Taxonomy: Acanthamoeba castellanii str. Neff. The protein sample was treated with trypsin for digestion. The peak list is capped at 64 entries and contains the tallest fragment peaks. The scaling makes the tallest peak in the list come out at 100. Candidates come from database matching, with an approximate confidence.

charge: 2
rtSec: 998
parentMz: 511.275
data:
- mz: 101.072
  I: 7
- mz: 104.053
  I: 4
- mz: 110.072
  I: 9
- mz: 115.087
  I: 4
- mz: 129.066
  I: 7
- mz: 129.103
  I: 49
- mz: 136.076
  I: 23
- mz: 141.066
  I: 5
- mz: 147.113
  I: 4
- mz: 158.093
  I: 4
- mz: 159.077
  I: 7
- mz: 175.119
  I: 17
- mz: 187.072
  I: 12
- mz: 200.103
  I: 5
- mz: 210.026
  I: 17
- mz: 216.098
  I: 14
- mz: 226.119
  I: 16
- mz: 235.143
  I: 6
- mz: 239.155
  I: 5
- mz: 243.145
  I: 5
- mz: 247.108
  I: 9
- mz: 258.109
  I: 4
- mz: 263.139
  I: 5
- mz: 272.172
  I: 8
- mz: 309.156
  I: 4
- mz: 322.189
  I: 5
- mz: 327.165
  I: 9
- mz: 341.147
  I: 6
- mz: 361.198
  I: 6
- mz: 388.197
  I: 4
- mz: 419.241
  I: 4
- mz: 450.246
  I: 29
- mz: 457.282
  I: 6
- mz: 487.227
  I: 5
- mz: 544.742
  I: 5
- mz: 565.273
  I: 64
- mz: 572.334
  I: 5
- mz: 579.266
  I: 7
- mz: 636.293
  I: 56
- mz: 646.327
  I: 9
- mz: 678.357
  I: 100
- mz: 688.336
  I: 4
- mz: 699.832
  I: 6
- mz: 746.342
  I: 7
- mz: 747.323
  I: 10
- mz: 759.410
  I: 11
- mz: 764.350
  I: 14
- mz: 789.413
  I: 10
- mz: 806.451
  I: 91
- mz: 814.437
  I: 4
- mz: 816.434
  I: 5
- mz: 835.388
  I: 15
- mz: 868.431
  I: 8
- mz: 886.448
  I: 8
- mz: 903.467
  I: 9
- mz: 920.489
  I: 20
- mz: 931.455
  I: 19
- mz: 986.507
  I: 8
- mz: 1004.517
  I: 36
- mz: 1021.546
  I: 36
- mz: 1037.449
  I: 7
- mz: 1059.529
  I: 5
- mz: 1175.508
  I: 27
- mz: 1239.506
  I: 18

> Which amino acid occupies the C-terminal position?
R = arginine.

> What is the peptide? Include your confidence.
#1 TNKLDQFR | high, 99%

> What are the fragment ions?
101.072 Q immonium | 158.093 y(1)-NH3 | 175.119 y(1) | 216.098 b(2) | 322.189 y(2) | 327.165 b(3)-NH3 | 450.246 y(3) | 457.282 b(4) | 565.273 y(4) | 678.357 y(5) | 806.451 y(6) | 903.467 y(7)-NH3 | 920.489 y(7) | 1021.546 precursor